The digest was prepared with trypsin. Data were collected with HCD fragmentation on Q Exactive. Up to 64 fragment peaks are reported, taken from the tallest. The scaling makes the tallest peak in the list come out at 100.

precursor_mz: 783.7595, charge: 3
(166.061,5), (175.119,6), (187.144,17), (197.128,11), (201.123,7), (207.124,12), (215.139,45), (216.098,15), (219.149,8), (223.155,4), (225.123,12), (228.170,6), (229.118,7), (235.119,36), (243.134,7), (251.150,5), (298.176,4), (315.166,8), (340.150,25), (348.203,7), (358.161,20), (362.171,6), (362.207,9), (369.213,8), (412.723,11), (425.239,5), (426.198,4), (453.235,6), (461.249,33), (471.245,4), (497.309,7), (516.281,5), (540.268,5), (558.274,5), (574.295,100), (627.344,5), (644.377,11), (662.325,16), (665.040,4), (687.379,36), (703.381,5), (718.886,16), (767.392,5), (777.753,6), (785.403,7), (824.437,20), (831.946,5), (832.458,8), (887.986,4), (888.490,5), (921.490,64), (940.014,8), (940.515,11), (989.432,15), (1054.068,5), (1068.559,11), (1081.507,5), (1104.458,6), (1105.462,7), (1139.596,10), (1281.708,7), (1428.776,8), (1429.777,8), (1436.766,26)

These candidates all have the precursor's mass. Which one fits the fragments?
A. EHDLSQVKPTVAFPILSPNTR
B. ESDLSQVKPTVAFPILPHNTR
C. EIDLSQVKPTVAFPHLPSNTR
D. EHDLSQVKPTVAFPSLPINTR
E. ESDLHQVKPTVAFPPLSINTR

EIDLSQVKPTVAFPHLPSNTR, option C.

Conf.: 0.99
Peak annotations: 175.119 -> y1 | 574.295 -> y5 | 687.379 -> y6 | 824.437 -> y7 | 412.723 -> y7++ | 921.490 -> y8 | 461.249 -> y8++ | 1068.559 -> y9 | 1139.596 -> y10 | 1436.766 -> y13 | 718.886 -> y13++ | 940.014 -> y17++ | 1054.068 -> y19++ | 243.134 -> b2 | 358.161 -> b3 | 471.245 -> b4 | 558.274 -> b5 | 785.403 -> b7 | 1281.708 -> b12 | 1428.776 -> b13 | 831.946 -> b15++ | 888.490 -> b16++ | 887.986 -> y16-NH3++ | 225.123 -> b2-H2O | 340.150 -> b3-H2O | 453.235 -> b4-H2O | 540.268 -> b5-H2O | 767.392 -> b7-H2O | 215.139 -> a2 | 777.753 -> precursor-H2O+++ | 201.123 -> internal LS | 207.124 -> internal PH-CO | 216.098 -> internal SQ | 223.155 -> internal HL-CO | 228.170 -> internal VK | 229.118 -> internal ID | 235.119 -> internal PH | 251.150 -> internal HL | 298.176 -> internal PTV | 315.166 -> internal SQV | 348.203 -> internal PHL | 369.213 -> internal PTVA | 516.281 -> internal PTVAF | 940.515 -> y17++ isotope | 1429.777 -> b13 isotope